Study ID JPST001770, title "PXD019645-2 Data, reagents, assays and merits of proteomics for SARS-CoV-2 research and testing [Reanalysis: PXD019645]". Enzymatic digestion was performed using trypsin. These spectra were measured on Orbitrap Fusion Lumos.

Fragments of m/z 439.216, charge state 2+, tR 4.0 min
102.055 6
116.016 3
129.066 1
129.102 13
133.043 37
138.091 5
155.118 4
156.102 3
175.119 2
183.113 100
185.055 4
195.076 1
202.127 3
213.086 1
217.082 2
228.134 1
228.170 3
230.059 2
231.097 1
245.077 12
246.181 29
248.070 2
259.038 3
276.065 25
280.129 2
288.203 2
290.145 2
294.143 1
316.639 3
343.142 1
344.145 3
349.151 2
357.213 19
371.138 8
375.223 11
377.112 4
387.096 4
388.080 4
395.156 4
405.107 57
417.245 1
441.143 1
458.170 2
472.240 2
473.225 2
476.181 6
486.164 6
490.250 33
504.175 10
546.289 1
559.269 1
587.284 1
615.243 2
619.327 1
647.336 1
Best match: ETTEEIR
Confidence in the match: highly likely
Runners-up: none
Mods: none | Chemical formula: C35H60N10O16 | Share of listed intensity explained: 4% | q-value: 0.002 | Observed mass: 876.417 Da
Peak labels: 102.055 (a1); 175.119 (y1); 213.086 (b2-H2O); 231.097 (b2); 288.203 (y2); 417.245 (y3); 546.289 (y4); 647.336 (y5)